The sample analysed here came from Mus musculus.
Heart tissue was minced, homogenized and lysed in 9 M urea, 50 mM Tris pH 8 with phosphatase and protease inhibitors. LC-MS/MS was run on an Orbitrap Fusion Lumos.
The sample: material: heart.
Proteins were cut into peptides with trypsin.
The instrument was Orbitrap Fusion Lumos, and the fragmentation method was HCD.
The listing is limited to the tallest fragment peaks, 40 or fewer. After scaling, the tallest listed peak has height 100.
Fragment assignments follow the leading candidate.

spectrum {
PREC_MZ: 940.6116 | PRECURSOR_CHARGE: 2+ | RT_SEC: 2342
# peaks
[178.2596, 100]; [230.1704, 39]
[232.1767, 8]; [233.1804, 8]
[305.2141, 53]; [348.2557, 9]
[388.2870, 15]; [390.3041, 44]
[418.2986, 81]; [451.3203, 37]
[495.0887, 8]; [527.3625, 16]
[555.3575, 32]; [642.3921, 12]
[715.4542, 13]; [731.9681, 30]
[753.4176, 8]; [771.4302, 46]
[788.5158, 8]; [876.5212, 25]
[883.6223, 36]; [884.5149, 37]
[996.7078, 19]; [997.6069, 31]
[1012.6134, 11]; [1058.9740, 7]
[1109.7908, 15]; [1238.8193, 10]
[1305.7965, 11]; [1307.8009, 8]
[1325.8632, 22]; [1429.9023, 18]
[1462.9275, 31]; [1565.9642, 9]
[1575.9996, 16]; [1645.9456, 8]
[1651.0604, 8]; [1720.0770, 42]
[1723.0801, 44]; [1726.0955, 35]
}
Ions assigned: 451.3203 y1 | 883.6223 y2 | 996.7078 y3 | 1109.7908 y4 | 1325.8632 y6 | 1462.9275 y7 | 731.9681 y7++ | 418.2986 b1 | 555.3575 b2 | 642.3921 b3 | 771.4302 b4 | 884.5149 b5 | 997.6069 b6 | 1429.9023 b7 | 715.4542 b7++ | 753.4176 b4-H2O | 390.3041 a1 | 527.3625 a2 | 788.5158 int EILK(tmtpro) | 305.2141 whole tag
Leading candidate: (tmtpro)-IHSEILK(tmtpro)K(tmtpro)
Reliability: 0.99
Also possible: none close
Mass error: +0.5 ppm; Share of listed intensity explained: 58%; Bonds covered: 7 of 7; Order not fixed by the main ion series: none